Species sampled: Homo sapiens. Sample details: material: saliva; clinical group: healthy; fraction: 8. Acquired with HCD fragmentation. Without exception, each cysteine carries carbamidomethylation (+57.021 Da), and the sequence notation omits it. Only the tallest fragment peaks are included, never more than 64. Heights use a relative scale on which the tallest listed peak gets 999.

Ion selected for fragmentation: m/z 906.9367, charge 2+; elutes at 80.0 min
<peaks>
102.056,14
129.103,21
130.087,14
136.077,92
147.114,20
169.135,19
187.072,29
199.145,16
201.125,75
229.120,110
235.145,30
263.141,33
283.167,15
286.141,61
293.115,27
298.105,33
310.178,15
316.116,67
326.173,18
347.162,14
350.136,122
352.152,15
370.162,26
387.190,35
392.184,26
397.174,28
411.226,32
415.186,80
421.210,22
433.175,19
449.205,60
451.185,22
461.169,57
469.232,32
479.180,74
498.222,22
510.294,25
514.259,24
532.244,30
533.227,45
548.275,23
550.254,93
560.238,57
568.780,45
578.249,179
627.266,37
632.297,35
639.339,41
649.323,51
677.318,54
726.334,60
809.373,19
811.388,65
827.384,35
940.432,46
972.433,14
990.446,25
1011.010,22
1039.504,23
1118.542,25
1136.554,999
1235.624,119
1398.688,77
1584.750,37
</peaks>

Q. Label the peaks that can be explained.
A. 147.114 [y1] | 310.178 [y2] | 411.226 [y3] | 510.294 [y4] | 639.339 [y5] | 811.388 [y7] | 940.432 [y8] | 1039.504 [y9] | 1136.554 [y10] | 568.780 [y10^2] | 1235.624 [y11] | 1398.688 [y12] | 1584.750 [y14] | 229.120 [b2] | 286.141 [b3] | 415.186 [b4] | 578.249 [b5] | 677.318 [b6] | 129.103 [y1-H2O] | 130.087 [y1-NH3] | 1118.542 [y10-H2O] | 397.174 [b4-H2O] | 560.238 [b5-H2O] | 201.125 [a2] | 387.190 [a4] | 550.254 [a5] | 649.323 [a6] | 187.072 [internal EG] | 235.145 [internal YV-CO] | 263.141 [internal YV] | 293.115 [internal EY] | 298.105 [internal EGE-H2O] | 316.116 [internal EGE] | 326.173 [internal PVE] | 350.136 [internal GEY] | 392.184 [internal EYV] | 449.205 [internal GEYV] | 479.180 [internal EGEY] | 498.222 [internal PVEGD] | 627.266 [internal PVEGDE] | 102.056 [E immonium] | 136.077 [Y immonium]

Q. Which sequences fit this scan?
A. VEGEYVPVEGDEVTYK [secure, 99%]

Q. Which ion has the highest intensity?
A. Ion y10 is the peak at m/z 1136.554: the last 10 residues (PVEGDEVTYK), charge 1+.

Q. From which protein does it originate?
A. Calcium-regulated heat-stable protein 1 (CARHSP1, Q9Y2V2), residues 95 to 110.